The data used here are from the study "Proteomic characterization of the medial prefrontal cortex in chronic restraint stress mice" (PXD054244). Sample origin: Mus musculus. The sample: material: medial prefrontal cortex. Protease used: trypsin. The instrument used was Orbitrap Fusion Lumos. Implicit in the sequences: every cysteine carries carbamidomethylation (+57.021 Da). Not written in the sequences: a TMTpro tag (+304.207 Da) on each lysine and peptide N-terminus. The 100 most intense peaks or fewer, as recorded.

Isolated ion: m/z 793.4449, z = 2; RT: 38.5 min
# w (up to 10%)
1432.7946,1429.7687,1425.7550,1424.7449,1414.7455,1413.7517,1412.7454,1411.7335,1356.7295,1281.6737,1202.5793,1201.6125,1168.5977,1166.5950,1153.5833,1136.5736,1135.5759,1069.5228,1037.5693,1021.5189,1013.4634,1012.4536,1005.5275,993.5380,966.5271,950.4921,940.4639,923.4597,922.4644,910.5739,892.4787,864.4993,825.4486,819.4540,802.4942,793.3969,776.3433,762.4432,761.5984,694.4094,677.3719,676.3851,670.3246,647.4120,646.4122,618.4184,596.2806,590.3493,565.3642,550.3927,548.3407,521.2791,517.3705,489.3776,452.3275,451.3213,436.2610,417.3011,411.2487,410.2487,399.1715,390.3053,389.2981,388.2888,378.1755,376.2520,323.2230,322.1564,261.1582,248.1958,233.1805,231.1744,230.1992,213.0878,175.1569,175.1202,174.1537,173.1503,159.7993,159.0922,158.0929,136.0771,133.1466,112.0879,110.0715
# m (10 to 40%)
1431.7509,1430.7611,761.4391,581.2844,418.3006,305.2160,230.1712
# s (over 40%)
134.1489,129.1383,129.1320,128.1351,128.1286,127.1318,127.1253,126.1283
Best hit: LVEDMENK
Reliability: very high
Other possibilities: none found
Formula: C56[13C]14H118N12[15N]4O22S | Bond coverage: 7 of 7 | From protein: F-actin-capping protein subunit beta (Capzb, P47757) | Position in protein: 216-223 | Measured neutral mass: 1584.875 Da | Order not shown by the fragments: none
Fragment ions: 126.1283 [tag reporter], 127.1253 [tag reporter], 127.1318 [tag reporter], 128.1286 [tag reporter], 128.1351 [tag reporter], 129.1320 [tag reporter], 129.1383 [tag reporter], 133.1466 [tag reporter], 134.1489 [tag reporter], 305.2160 [intact tag], 390.3053 [a1], 418.3006 [b1], 451.3213 [y1], 452.3275 [y1 isotope], 489.3776 [a2], 517.3705 [b2], 548.3407 [y2-NH3], 565.3642 [y2], 618.4184 [a3], 646.4122 [b3], 647.4120 [b3 isotope], 694.4094 [y3], 761.4391 [b4], 762.4432 [b4 isotope], 825.4486 [y4], 892.4787 [b5], 922.4644 [y5-H2O], 923.4597 [y5-NH3], 1021.5189 [b6], 1069.5228 [y6], 1135.5759 [b7], 1136.5736 [b7 isotope], 1168.5977 [y7]